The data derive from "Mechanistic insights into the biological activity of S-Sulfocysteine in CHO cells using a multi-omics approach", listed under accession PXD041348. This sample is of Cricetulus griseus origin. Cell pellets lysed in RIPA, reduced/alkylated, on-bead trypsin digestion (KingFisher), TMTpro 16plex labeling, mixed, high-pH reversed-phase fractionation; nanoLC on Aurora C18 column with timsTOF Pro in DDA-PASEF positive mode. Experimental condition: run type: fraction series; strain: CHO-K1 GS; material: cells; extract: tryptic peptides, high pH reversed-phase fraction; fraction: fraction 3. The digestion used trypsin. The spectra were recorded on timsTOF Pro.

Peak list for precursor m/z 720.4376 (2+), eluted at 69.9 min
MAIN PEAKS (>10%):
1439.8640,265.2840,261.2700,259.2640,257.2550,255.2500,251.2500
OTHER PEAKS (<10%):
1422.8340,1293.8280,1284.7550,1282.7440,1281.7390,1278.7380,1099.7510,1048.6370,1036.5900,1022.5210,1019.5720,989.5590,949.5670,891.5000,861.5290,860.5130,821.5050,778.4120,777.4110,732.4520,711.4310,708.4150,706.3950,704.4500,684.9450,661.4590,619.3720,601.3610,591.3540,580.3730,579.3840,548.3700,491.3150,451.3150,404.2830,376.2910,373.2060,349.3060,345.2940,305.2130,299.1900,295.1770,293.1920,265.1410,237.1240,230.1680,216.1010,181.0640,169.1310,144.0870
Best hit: [TMTpro]-VSQIQEK[TMTpro]
Probability: 0.90
Runners-up: -
Modifications: a TMTpro tag on the N-terminus and a TMTpro tag on K7
Elemental formula: C51[13C]14H112N12[15N]4O19
Explained intensity: 21%
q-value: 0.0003
Measured neutral mass: 1438.861 Da
Fragment ions: intact tag (305.2130); a1 (376.2910); b1 (404.2830); y1 (451.3150); b2 (491.3150); y2 (580.3730); b3-H2O (601.3610); b3 (619.3720); y3 (708.4150); p-H2O^2 (711.4310); b4 (732.4520); y4 (821.5050); b5 (860.5130); y5 (949.5670); b6 (989.5590); y6-NH3 (1019.5720); y6 (1036.5900); p (1439.8640)